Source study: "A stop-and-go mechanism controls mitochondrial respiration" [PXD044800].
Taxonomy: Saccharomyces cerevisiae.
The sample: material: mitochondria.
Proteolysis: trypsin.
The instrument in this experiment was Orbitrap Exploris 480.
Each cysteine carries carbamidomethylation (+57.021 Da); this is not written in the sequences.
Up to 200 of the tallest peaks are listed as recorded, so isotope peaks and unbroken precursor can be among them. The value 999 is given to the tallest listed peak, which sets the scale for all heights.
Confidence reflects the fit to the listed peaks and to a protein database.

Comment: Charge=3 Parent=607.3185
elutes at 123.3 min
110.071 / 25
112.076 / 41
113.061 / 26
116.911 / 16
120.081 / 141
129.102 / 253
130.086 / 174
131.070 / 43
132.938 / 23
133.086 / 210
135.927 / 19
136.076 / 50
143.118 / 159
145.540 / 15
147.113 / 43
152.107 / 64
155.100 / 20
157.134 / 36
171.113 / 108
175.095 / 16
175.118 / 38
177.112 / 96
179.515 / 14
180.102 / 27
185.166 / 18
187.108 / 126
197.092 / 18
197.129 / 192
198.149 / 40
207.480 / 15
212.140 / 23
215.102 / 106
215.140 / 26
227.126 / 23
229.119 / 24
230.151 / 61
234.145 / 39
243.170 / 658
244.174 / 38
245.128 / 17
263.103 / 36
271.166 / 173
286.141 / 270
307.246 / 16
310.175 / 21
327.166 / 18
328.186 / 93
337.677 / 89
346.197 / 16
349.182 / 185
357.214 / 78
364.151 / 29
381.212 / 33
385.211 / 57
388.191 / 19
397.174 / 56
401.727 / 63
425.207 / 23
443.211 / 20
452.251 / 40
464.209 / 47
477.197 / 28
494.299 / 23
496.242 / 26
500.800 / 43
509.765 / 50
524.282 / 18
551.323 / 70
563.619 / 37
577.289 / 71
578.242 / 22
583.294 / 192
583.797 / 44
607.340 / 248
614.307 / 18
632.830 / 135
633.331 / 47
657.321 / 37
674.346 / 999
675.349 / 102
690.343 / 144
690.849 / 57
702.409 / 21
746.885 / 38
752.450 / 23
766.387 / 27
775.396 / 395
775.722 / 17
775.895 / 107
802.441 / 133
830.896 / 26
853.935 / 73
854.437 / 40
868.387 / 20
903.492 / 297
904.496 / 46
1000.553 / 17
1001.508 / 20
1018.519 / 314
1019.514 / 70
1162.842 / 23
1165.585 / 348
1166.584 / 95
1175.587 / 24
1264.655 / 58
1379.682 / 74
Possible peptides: no confident match